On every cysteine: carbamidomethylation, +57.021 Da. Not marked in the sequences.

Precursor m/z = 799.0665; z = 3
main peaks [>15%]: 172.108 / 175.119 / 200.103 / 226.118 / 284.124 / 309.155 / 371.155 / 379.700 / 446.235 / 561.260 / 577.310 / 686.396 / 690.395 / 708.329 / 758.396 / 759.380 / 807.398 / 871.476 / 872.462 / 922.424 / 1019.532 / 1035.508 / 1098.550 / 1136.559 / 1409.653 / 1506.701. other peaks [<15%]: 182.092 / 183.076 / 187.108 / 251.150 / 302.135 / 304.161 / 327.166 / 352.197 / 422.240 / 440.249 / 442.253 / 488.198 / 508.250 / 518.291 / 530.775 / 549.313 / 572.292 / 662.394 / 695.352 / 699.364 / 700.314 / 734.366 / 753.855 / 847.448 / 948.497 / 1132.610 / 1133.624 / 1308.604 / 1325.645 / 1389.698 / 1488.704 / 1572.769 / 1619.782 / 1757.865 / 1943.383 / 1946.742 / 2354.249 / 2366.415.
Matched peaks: a2 = 172.108, y1 = 175.119, b2-H2O = 182.092, b2-NH3 = 183.076, b2 = 200.103, int(PQ) = 226.118, int(IH) = 251.150, y2 = 304.161, int(PQT-H2O) = 309.155, int(PQT) = 327.166, int(TIH) = 352.197, int(PTGD) = 371.155, b7-H2O++ = 379.700, int(PQTI) = 440.249, y4 = 446.235, b5-H2O = 508.250, y5 = 561.260, int(PQTIH) = 577.310, int(PQTIHL) = 690.395, y6 = 708.329, y14++ = 753.855, b7-H2O = 758.396, b7-NH3 = 759.380, y7 = 807.398, b8-H2O = 871.476, b8-NH3 = 872.462, y8 = 922.424, y9 = 1035.508, y20++ = 1098.550, y10 = 1136.559, y12 = 1308.604, y13 = 1409.653, y14-H2O = 1488.704, y14 = 1506.701, y15 = 1619.782
Leading candidate: QAPQTIHLPTGDTLDVFDAAER
ID confidence: high, 99%
Alternative assignments: none close
Precursor error: -1.6 ppm | Matched intensity: 75% | Bonds covered: 14 of 21 | Taxon: Sparus aurata

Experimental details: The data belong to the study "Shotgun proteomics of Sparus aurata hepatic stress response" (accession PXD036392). Material from Sparus aurata was analysed. Experimental condition: material: liver; trial: overcrowding; time: 54 days. The enzyme used for digestion was trypsin. Acquisition was done on Q Exactive.